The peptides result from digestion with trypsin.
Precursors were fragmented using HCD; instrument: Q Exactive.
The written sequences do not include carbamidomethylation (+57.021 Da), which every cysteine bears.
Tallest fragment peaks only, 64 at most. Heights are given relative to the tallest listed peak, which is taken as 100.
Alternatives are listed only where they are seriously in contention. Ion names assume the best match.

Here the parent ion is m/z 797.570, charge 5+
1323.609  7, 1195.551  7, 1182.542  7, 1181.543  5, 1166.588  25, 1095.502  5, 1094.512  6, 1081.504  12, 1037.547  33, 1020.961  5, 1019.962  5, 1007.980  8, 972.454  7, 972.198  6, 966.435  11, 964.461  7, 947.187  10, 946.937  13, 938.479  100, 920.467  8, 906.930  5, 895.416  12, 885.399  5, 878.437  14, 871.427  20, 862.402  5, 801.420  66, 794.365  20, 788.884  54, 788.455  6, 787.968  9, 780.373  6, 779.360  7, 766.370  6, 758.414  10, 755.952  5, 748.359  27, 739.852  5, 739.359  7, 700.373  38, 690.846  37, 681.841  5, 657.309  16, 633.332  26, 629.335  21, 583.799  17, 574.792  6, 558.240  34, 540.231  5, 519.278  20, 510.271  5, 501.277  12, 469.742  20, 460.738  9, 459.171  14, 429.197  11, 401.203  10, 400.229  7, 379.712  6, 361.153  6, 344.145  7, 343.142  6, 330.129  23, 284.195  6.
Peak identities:
938.48 y8
801.42 y7
788.88 y14-H2O^2
700.37 y6
690.85 y12^2
1037.55 y9
748.36 y13^2
633.33 y11^2
1166.59 y10
330.13 VDD internal
629.34 y5
519.28 y9^2
469.74 y8^2
871.43 y15^2
583.80 y10^2
459.17 DDVE internal
501.28 y4
429.20 VDDV internal
460.74 y8-H2O^2
920.47 y8-H2O
1007.98 y17^2
964.46 y16^2
739.36 y13-H2O^2
344.15 DVE internal
400.23 y3
574.79 y10-H2O^2
343.14 b3-H2O
361.15 b3
739.85 y13-NH3^2
681.84 y12-H2O^2
510.27 y9-H2O^2
1095.50 b28^3
1019.96 b18-H2O^2
Possible peptides:
1) VTCVVVDISKDDPEVQFSWFVDDVEVHTAQTQPR plus a calcium ion in place of two protons (+37.947 Da), site not determined	0.90